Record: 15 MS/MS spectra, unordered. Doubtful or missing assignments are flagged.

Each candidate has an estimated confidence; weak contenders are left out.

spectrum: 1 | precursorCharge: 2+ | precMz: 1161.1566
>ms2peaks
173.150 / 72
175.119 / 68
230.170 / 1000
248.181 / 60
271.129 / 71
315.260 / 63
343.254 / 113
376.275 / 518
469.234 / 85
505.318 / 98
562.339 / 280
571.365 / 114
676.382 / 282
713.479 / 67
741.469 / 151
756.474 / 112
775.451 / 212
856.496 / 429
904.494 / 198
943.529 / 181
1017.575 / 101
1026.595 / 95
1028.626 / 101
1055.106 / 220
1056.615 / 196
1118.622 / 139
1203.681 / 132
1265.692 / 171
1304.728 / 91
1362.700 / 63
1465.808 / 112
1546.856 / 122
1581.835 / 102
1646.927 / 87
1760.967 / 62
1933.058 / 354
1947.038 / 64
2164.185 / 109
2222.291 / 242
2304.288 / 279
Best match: (+229.16)-IGLK(+100.02)DSIFTIEVNGEK(+229.16) (fairly high, 90%)
Precursor error: +2.4 ppm
Residues the ladder does not order: G2-K4
Ion assignments: intact tag at 230.170 | y1 at 376.275 | b5 at 856.496 | y4 at 676.382 | y3 at 562.339 | y5 at 775.451 | y6 at 904.494 | b7 at 1056.615 | b6 at 943.529 | y9 at 1265.692 | b4 at 741.469 | y8 at 1118.622 | b8 at 1203.681 | b11 at 1546.856 | b1 at 343.254 | y11 at 1465.808 | y7 at 1017.575 | y2 at 505.318 | b9 at 1304.728 | a4 at 713.479 | a1 at 315.260

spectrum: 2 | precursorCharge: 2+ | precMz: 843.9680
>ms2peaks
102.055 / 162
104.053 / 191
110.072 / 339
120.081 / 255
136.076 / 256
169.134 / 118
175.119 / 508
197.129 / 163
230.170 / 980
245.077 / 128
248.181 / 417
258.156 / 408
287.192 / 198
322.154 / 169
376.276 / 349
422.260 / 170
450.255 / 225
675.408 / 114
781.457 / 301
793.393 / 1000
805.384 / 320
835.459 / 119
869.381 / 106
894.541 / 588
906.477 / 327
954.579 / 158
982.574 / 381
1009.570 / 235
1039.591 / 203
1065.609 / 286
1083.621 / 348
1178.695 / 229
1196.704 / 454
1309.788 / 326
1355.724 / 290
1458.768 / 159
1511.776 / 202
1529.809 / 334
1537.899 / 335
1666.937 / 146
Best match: (+229.16)-GYLDDIPVVD(-18.01)ITR (low, 50%); else (+229.16)-GYLDDIPVVDIT(-18.01)R (low, 40%)
Ion assignments (top candidate): b5 at 793.393 | intact tag at 230.170 | y8 at 894.541 | y1 at 175.119 | y2-H2O at 258.156 | b6 at 906.477 | y7 at 781.457 | imm Y at 136.076 | y9 at 1009.570 | b2 at 450.255 | b1 at 287.192 | a2 at 422.260 | precursor-NH3++ at 835.459

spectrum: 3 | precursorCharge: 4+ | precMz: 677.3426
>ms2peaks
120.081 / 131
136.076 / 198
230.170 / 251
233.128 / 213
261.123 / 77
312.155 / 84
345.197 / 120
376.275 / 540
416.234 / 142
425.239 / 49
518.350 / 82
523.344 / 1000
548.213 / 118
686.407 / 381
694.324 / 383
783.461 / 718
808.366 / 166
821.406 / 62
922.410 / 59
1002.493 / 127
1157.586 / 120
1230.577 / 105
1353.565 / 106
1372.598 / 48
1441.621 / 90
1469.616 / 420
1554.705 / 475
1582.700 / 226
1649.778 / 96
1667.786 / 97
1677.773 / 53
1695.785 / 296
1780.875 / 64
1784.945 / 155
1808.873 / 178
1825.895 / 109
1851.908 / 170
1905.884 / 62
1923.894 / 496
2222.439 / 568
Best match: unidentified

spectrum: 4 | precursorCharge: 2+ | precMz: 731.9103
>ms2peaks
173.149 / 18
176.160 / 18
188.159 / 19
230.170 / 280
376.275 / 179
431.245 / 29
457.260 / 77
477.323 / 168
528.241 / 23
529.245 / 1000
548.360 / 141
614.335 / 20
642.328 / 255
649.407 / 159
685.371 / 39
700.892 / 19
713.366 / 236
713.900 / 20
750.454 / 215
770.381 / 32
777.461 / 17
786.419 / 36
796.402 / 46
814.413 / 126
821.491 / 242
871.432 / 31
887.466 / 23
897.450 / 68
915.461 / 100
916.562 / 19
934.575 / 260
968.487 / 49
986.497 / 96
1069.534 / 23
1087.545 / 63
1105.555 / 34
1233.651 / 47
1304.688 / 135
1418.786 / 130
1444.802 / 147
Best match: (+229.16)-DSD(-18.01)IATTATK(+229.16) (low, 40%); else (+229.16)-D(-18.01)SDIATTATK(+229.16) (low, 40%); else (+229.16)-DS(-18.01)DIATTATK(+229.16) (very low, 10%)
Ion assignments (top candidate): b3 at 529.245 | intact tag at 230.170 | y7 at 934.575 | b4 at 642.328 | y6 at 821.491 | b5 at 713.366 | y5 at 750.454 | y1 at 376.275 | y2 at 477.323 | y4 at 649.407 | y3 at 548.360 | b6 at 814.413 | b7 at 915.461 | b8 at 986.497 | b7-H2O at 897.450 | b9 at 1087.545 | b8-H2O at 968.487 | b6-H2O at 796.402 | a5 at 685.371 | a6 at 786.419 | b9-H2O at 1069.534 | a7 at 887.466 | a4 at 614.335 | y7-H2O at 916.562

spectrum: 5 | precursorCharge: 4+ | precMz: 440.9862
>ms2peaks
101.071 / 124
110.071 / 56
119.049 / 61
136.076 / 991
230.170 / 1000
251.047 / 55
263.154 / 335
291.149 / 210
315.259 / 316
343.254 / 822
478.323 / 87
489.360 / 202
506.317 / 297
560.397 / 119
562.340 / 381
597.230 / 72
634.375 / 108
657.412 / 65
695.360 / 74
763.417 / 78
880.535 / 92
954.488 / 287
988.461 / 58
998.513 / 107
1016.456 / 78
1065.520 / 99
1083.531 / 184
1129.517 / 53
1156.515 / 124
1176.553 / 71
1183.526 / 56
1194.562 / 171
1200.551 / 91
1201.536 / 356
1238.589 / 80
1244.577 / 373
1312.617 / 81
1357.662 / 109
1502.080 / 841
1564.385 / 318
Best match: no reliable match

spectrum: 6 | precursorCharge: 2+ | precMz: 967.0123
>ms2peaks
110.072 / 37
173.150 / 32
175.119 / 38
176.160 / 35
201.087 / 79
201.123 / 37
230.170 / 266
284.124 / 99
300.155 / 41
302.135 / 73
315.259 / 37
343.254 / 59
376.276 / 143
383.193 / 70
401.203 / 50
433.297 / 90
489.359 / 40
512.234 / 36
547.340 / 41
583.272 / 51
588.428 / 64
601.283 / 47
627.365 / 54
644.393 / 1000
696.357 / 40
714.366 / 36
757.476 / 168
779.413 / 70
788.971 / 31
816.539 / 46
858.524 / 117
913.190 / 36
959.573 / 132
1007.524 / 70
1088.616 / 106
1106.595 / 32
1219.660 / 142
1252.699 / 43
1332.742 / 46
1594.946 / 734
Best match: AETVEALMETTLPNGK(+229.16) (high, 99%)
Precursor error: +1.2 ppm
Residues the ladder does not order: A1-E2, E5-A6
Ion assignments: y4 at 644.393 | intact tag at 230.170 | y5 at 757.476 | y1 at 376.276 | y9 at 1219.660 | y7 at 959.573 | y6 at 858.524 | y8 at 1088.616 | b3-H2O at 284.124 | y2 at 433.297 | b2 at 201.087 | b3 at 302.135 | b4-H2O at 383.193 | y4-NH3 at 627.365 | b6-H2O at 583.272 | b4 at 401.203 | b6 at 601.283 | y10 at 1332.742 | y3 at 547.340 | internal VEA at 300.155 | b7-H2O at 696.357 | internal TV at 201.123 | b5-H2O at 512.234 | b7 at 714.366

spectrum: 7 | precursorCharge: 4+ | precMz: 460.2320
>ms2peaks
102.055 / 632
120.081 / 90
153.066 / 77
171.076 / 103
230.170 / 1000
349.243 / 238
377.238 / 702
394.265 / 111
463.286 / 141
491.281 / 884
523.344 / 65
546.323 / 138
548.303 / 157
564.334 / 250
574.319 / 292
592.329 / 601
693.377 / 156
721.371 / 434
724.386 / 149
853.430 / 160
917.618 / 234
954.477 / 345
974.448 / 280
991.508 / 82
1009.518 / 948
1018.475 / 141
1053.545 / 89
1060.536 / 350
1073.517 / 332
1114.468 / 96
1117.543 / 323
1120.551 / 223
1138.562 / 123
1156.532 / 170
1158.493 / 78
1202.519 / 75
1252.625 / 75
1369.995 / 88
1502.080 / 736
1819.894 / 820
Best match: (+229.16)-FNTEVTENLM(+15.99)K(+229.16) with a calcium ion in place of two protons (+37.947 Da) (unlocalised) (fairly high, 90%)
Ion assignments: intact tag at 230.170 | b2 at 491.281 | b1 at 377.238 | imm E at 102.055 | b3 at 592.329 | b4 at 721.371 | y6-CH4SO at 954.477 | y7 at 1117.543 | b3-H2O at 574.319 | a3 at 564.334 | a1 at 349.243 | y5-CH4SO at 853.430 | a4 at 693.377 | y6 at 1018.475 | a2 at 463.286 | imm F at 120.081 | y7-CH4SO at 1053.545 | b8 at 1202.519

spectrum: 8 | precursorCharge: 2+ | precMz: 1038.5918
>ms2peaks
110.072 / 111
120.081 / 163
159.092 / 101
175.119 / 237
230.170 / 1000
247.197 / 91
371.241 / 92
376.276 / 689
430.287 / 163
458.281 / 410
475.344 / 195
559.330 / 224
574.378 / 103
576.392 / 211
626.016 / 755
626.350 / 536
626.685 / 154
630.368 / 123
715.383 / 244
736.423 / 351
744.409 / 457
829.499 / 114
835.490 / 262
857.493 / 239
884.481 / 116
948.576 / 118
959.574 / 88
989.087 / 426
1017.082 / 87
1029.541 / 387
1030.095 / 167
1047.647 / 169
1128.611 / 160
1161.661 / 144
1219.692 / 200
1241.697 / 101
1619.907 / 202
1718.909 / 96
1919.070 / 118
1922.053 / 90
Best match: (+229.16)-K(+100.02)TANIGDVIVC(+57.02)TVK(+229.16) (fairly high, 90%)
Precursor error: -0.6 ppm
Residues the ladder does not order: G6-D7
Ion assignments: intact tag at 230.170 | y1 at 376.276 | b4 at 744.409 | b1 at 458.281 | b7 at 1029.541 | y4 at 736.423 | y5 at 835.490 | b5 at 857.493 | b2 at 559.330 | y3 at 576.392 | y9 at 1219.692 | y2 at 475.344 | y7 at 1047.647 | a1 at 430.287 | b8 at 1128.611 | b3 at 630.368 | y6 at 948.576 | a5 at 829.499 | b9 at 1241.697

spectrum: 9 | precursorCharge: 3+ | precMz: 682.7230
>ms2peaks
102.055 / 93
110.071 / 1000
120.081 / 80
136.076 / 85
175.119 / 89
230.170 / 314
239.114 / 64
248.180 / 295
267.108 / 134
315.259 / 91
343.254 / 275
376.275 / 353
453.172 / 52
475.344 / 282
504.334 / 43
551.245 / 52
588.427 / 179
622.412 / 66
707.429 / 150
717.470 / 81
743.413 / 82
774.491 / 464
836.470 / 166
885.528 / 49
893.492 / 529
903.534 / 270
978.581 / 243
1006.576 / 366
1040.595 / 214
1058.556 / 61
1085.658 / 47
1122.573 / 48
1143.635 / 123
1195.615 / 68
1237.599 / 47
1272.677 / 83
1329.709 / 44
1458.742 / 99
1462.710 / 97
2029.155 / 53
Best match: (+229.16)-LPD(-18.01)IGEGIHEGEIVK(+229.16) (fairly high, 85%)
Precursor error: -4.5 ppm
Residues the ladder does not order: P2-G5
Ion assignments: imm H at 110.071 | b7 at 893.492 | y5 at 774.491 | b8 at 1006.576 | y1 at 376.275 | intact tag at 230.170 | y2 at 475.344 | b1 at 343.254 | y6 at 903.534 | a8 at 978.581 | y7 at 1040.595 | y3 at 588.427 | b6 at 836.470 | b5 at 707.429 | internal HE at 267.108 | b9 at 1143.635 | b12 at 1458.742 | imm E at 102.055 | a1 at 315.259 | b10 at 1272.677 | y4 at 717.470 | internal HE-CO at 239.114 | internal HEGE at 453.172 | internal PD(-18.01)IGEG at 551.245 | y6-H2O at 885.528 | b11 at 1329.709

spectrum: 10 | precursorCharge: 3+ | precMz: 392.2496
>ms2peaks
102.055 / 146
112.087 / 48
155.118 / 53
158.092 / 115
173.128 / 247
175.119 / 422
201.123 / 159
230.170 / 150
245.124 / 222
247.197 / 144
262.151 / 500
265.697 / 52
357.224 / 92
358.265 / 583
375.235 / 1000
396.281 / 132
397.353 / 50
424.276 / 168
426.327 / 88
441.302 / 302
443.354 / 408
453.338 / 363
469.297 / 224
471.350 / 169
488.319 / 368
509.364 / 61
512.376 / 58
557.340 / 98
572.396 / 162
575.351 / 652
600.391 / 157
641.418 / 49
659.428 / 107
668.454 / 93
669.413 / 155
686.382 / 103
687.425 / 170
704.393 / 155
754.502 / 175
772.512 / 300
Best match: K(+229.16)IESLLSR (medium, 80%); else (+229.16)-KIESLLSR (very low, 20%)
Ion assignments (top candidate): y3 at 375.235 | y5 at 575.351 | y2 at 262.151 | y1 at 175.119 | a2 at 443.354 | y4 at 488.319 | b2-H2O at 453.338 | internal SL-CO at 173.128 | y2-NH3 at 245.124 | b4 at 687.425 | b2 at 471.350 | a3 at 572.396 | internal SL at 201.123 | b3 at 600.391 | b4-H2O at 669.413 | y6 at 704.393 | intact tag at 230.170 | imm E at 102.055 | y1-NH3 at 158.092 | a4 at 659.428 | y6-H2O at 686.382 | y5-H2O at 557.340 | y3-H2O at 357.224 | imm R-NH3 at 112.087

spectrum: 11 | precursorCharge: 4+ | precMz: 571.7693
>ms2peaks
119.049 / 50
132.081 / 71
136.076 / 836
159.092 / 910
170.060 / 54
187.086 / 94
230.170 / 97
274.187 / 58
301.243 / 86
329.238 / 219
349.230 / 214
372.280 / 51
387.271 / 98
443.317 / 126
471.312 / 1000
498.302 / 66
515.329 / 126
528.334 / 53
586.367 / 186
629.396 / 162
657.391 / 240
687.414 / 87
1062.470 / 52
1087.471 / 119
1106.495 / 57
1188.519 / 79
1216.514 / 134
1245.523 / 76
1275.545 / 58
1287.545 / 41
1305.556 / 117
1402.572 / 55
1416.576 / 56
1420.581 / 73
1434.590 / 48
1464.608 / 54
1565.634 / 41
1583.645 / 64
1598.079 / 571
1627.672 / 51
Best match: (+229.16)-VAAWYDNEMSYTAQLVR, carrying a calcium ion in place of two protons (+37.947 Da) at an undetermined site (fairly high, 90%)
Ion assignments: b3 at 471.312 | imm W at 159.092 | imm Y at 136.076 | b4 at 657.391 | b1 at 329.238 | y5 at 586.367 | a4 at 629.396 | b8 at 1216.514 | y4 at 515.329 | a3 at 443.317 | y3 at 387.271 | intact tag at 230.170 | y6 at 687.414 | a1 at 301.243 | a8 at 1188.519 | y4-NH3 at 498.302 | y2 at 274.187 | b10-H2O at 1416.576 | y12 at 1464.608 | y13 at 1627.672 | a2 at 372.280 | b10 at 1434.590

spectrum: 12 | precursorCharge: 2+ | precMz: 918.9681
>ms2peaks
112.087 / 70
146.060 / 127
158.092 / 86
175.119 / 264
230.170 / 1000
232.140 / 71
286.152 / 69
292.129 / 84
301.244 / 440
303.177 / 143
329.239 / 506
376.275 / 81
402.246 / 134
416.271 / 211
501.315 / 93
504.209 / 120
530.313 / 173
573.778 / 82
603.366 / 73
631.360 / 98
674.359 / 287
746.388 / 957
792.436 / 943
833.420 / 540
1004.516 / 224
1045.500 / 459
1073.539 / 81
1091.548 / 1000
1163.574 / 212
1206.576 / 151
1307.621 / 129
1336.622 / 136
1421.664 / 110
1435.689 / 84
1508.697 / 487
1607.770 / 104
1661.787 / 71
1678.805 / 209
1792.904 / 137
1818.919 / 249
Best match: (+229.16)-VSNTDSPDTW(+3.99)VVAGR (fairly high, 90%)
Precursor error: +0.0 ppm
Residues the ladder does not order: P7-D8, T9-W10
Ion assignments: y10 at 1091.548 | intact tag at 230.170 | b5 at 746.388 | y7 at 792.436 | b6 at 833.420 | b1 at 329.239 | y14 at 1508.697 | b8 at 1045.500 | a1 at 301.244 | y6-NH3 at 674.359 | y1 at 175.119 | y9 at 1004.516 | b2 at 416.271 | b3 at 530.313 | y11 at 1206.576 | y3 at 303.177 | b10 at 1336.622 | y4 at 402.246 | y12 at 1307.621 | internal PDTW(+3.99) at 504.209 | y13 at 1421.664 | b4 at 631.360 | y5 at 501.315 | y1-NH3 at 158.092 | b11 at 1435.689 | internal TW(+3.99) at 292.129 | y10-H2O at 1073.539 | a4 at 603.366 | y2 at 232.140 | imm R-NH3 at 112.087 | y3-NH3 at 286.152

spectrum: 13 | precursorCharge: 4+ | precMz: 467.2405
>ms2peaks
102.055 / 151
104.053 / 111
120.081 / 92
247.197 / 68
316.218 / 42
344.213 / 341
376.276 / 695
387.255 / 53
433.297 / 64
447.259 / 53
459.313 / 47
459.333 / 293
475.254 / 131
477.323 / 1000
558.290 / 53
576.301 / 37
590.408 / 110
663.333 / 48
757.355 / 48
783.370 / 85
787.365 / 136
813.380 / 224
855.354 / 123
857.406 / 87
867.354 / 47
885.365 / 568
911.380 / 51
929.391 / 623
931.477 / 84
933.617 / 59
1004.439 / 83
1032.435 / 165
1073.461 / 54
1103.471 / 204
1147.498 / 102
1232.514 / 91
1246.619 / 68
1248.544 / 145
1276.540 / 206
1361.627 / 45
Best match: (+229.16)-NMTSLDFAEITK(+229.16) plus a calcium ion in place of two protons (+37.947 Da), site not determined (fairly high, 90%)
Ion assignments: y2 at 477.323 | y1 at 376.276 | b6 at 929.391 | b1 at 344.213 | b9 at 1276.540 | imm E at 102.055 | a9 at 1248.544 | b2 at 475.254 | imm M at 104.053 | y3 at 590.408 | b8 at 1147.498 | imm F at 120.081 | a2 at 447.259 | b3-H2O at 558.290 | b6-H2O at 911.380 | b4 at 663.333 | y2-H2O at 459.313 | a1 at 316.218 | b3 at 576.301

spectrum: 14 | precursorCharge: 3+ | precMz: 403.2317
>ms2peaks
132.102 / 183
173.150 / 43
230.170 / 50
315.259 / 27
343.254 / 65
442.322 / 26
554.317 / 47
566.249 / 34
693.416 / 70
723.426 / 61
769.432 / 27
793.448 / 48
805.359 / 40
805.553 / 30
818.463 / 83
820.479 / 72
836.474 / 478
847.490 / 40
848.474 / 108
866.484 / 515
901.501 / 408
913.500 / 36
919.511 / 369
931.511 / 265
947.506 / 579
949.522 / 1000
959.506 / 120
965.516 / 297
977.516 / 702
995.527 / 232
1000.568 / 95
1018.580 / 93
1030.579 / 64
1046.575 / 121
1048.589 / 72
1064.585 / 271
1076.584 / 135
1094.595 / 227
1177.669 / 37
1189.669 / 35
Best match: (+229.16)-IVSLAPEVL with a calcium ion in place of two protons (+37.947 Da) (unlocalised) (fairly high, 90%)
Ion assignments: a7 at 949.522 | b7 at 977.516 | y1 at 132.102 | b8 at 1076.584 | b7-H2O at 959.506 | a8 at 1048.589 | b1 at 343.254 | intact tag at 230.170 | y5 at 566.249 | a1 at 315.259 | b2 at 442.322

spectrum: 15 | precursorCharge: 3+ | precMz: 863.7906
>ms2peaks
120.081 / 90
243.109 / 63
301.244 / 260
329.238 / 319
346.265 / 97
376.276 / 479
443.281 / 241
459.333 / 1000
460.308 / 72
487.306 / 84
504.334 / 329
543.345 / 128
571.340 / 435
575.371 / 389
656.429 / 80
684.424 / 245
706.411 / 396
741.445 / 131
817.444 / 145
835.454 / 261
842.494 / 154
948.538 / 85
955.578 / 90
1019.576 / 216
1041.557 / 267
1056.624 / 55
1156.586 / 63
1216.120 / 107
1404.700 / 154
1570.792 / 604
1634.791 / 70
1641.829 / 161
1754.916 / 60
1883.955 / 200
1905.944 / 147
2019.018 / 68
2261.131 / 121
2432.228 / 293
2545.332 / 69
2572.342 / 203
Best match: unassigned

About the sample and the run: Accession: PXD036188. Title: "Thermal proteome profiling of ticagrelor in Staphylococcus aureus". Organism(s): Staphylococcus aureus. Cells or lysate treated with ticagrelor doses, heated across a temperature range; soluble protein collected, processed by modified SP3, trypsin-digested, TMT-labelled, analysed by shotgun LC-MS/MS on a Q Exactive Orbitrap. The proteins underwent trypsin digestion. Source instrument: Q Exactive.